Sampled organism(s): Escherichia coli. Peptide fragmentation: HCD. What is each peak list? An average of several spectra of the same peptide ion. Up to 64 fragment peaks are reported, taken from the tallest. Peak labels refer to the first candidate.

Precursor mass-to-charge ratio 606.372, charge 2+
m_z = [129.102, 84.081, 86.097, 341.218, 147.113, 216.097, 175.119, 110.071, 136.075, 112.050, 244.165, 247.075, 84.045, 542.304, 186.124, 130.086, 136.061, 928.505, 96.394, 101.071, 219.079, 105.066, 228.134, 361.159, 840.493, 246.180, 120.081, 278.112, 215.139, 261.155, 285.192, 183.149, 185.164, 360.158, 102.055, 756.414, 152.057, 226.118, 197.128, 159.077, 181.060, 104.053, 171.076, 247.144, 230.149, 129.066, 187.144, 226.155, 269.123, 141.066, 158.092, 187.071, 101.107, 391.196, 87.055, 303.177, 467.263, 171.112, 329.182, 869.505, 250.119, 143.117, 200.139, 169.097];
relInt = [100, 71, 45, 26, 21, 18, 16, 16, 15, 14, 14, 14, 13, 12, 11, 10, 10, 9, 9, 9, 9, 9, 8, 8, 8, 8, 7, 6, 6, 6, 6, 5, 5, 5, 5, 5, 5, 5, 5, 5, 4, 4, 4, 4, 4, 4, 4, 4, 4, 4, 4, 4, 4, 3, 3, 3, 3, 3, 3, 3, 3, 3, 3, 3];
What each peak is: 84.081 K-NH3 immonium, 86.097 L/I immonium, 87.055 N immonium, 101.107 a1+, 129.102 y1-H2O+, 130.086 y1-NH3+, 147.113 y1+, 226.155 y2-H2O+, 230.149 b2+, 244.165 y2+, 341.218 y3+, 756.414 y7+, 869.505 y8+
Putative peptide: KTIINVTTPPK (confidence 0.99)
Explained intensity: 47%
Species: Escherichia coli